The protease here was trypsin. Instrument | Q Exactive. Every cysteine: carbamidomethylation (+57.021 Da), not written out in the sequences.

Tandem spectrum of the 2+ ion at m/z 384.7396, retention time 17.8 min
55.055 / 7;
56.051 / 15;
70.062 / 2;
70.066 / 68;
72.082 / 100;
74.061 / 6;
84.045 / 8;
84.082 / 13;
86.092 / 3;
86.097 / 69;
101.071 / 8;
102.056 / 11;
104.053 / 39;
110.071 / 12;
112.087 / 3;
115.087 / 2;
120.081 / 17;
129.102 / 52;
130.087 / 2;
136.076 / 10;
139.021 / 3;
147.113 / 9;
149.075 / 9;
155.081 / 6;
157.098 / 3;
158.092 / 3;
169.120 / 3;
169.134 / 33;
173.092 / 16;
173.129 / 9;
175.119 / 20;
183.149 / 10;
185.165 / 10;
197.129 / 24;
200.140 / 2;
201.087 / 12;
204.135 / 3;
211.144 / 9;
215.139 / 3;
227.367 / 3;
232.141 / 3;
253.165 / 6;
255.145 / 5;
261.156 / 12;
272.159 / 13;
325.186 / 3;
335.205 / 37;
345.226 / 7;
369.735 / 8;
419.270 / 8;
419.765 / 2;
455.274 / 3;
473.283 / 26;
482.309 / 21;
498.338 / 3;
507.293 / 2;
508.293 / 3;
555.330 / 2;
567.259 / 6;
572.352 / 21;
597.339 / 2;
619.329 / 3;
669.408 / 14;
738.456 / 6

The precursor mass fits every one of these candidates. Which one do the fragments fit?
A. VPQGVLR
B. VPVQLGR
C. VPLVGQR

B; VPVQLGR. Number of matched b and y ions: 6 for A, 8 for B and 5 for C.

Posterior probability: 99%
Identified fragments: {"imm. P": 70.066, "imm. V": 72.082, "imm. Q-NH3": 84.045, "imm. L/I": 86.097, "imm. Q": 101.071, "imm. R-NH3": 112.087, "y1-NH3": 158.092, "a2": 169.134, "y1": 175.119, "b2": 197.129, "y2": 232.141, "internal-PVQ": 325.186, "y6^2": 335.205, "y3": 345.226, "y4-H2O": 455.274, "y4": 473.283, "y5-NH3": 555.330, "y5": 572.352, "y6": 669.408}